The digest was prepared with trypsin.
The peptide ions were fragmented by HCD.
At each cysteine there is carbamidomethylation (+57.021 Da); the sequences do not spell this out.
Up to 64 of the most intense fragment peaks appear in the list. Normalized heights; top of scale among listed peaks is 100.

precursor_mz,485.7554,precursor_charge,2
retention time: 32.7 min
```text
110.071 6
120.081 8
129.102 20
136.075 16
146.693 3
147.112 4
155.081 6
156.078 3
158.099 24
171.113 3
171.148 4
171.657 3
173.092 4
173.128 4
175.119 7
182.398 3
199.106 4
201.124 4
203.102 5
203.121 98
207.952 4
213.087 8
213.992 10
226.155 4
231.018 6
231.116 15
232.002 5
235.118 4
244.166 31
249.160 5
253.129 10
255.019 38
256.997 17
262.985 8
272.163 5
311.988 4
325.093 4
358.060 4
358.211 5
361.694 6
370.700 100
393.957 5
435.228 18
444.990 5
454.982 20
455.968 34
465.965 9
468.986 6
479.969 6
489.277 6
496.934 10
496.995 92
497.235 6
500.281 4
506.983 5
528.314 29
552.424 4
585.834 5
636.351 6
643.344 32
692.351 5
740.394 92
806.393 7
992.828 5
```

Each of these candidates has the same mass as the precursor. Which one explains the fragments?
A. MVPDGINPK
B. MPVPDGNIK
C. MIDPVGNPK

The answer is A.

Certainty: 99%
Assigned peaks: 129.102 = y1-H2O, 147.112 = y1, 171.113 = GI internal, 203.121 = a2, 213.087 = PD internal, 226.155 = y2-H2O, 231.116 = b2, 244.166 = y2, 358.211 = y3, 361.694 = y7-H2O²⁺, 370.700 = y7²⁺, 497.235 = PDGIN internal, 528.314 = y5, 643.344 = y6, 740.394 = y7, 806.393 = b8-H2O